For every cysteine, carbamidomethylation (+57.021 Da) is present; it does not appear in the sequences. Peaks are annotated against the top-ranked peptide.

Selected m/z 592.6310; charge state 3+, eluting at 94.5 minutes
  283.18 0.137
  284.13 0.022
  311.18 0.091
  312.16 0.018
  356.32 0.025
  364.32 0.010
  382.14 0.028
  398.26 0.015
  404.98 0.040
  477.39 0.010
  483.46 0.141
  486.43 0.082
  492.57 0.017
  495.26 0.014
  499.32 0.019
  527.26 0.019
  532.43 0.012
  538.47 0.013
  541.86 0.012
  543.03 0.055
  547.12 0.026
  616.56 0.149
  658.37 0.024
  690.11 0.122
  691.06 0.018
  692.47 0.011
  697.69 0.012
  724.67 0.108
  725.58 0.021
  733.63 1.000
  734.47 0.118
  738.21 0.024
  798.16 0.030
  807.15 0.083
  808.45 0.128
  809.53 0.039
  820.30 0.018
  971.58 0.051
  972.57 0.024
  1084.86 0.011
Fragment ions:
y7 808.45
y7++ 404.98
y8 +Y 971.58
y8++ 486.43
y9++ +I 543.03
y10++ +F 616.56
y11++ +F 690.11
y12++ +S 733.63
y13++ +F 807.15
b2 +YF 311.18
b10++ 658.37
y12-H2O++ 724.67
y12-H2O+++ 483.46
y13-H2O++ 798.16
a2 283.18
y7 M+1 809.53
y8 M+1 972.57
Proposed sequence: YFSFFIYPHLQGEK
Estimated probability: 99%
Chemical formula: C89H118N18O21 | Precursor mass error: -0.4 ppm | Explained intensity: 82% | Cleavages seen: 8 of 13 | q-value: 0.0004 | Protein: Cof-type HAD-IIB family hydrolase (mhp483, Q600H2) | Residues: 121-134 | Species: Mesomycoplasma hyopneumoniae | Residues the ladder does not order: P8-L10, Q11-K14

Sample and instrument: Species listed for the study: Mesomycoplasma hyopneumoniae 232 and Mycoplasma feriruminatoris. Protease used: trypsin. Measured on LTQ Orbitrap Velos (CID). Fragment m/z values are accurate only to about 0.5.